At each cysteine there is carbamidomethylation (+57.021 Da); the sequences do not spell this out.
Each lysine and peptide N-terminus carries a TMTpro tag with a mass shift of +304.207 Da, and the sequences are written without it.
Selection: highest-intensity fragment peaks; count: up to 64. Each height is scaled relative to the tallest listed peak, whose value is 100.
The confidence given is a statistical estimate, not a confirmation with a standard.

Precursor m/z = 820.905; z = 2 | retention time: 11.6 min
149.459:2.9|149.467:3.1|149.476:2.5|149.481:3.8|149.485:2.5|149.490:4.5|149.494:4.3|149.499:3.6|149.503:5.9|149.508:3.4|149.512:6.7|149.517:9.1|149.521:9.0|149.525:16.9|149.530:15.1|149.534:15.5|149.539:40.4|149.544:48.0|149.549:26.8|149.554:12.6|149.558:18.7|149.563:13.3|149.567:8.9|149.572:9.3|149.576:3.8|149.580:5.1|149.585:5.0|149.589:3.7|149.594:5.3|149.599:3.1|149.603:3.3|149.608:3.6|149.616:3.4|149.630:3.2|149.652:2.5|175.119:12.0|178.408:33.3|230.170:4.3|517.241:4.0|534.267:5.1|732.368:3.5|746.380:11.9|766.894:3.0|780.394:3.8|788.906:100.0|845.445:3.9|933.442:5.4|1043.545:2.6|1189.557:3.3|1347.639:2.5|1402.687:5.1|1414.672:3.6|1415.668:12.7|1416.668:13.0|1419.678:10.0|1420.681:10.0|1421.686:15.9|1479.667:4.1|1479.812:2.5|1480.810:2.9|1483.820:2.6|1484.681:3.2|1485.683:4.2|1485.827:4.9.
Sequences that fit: {"M[Oxidation]QQGGSPTPFDR": "75%", "other": "25%"}
Fragment assignments:
175.119: y1
534.267: y4
732.368: y6
933.442: y9
1189.557: y11
517.241: y4-17
845.445: b6-64
1043.545: b8-64
1402.687: b11-64
788.906: parent-64^2

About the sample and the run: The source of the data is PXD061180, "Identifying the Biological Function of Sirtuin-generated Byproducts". The sample under study is from Homo sapiens. Experimental condition: strain: HCT116; material: cell lysate; extract: soluble fraction after 48-58 °C heat gradient; multiplexed treatments: water control, O-acetyl-ADP-ribose, ADP-ribose, nicotinamide, NAD, AMP (1 mM each). Enzyme: trypsin. Acquired on Orbitrap Fusion Lumos with HCD.